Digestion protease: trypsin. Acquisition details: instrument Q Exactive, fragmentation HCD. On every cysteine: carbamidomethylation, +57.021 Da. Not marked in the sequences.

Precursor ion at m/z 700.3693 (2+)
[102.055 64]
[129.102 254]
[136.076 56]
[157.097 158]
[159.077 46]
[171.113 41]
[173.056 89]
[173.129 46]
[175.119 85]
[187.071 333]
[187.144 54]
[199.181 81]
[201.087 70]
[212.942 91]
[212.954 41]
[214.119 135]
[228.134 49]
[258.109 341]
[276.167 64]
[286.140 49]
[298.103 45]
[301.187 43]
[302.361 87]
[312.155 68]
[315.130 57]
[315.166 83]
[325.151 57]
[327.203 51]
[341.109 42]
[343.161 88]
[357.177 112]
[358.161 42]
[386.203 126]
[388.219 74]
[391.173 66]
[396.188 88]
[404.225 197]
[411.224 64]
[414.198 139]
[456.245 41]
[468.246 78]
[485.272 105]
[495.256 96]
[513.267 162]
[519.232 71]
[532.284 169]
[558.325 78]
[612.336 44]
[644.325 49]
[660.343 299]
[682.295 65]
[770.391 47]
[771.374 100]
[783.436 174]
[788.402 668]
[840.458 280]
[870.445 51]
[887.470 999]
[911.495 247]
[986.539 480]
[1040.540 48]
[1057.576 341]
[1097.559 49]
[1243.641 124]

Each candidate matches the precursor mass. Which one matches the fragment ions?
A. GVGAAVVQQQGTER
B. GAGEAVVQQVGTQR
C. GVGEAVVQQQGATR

Option: C; peptide: GVGEAVVQQQGATR. Per candidate, the matched b and y ions number 4 for A, 4 for B and 16 for C.

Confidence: confident
Ions assigned: imm. E at 102.055; a2 at 129.102; b2 at 157.097; int. GE-CO at 159.077; int. AV at 171.113; y1 at 175.119; int. GE at 187.071; int. EA at 201.087; b3 at 214.119; int. VQ at 228.134; int. GEA at 258.109; y2 at 276.167; int. VGE at 286.140; a4 at 315.166; b4-H2O at 325.151; int. VVQ at 327.203; b4 at 343.161; int. VGEA at 357.177; a5 at 386.203; b5-H2O at 396.188; y4 at 404.225; b5 at 414.198; a6 at 485.272; b6-H2O at 495.256; b6 at 513.267; y5 at 532.284; b7 at 612.336; y6 at 660.343; y7-H2O at 770.391; y7-NH3 at 771.374; y7 at 788.402; y8-NH3 at 870.445; y8 at 887.470; y9 at 986.539; y10-NH3 at 1040.540; y10 at 1057.576; y12 at 1243.641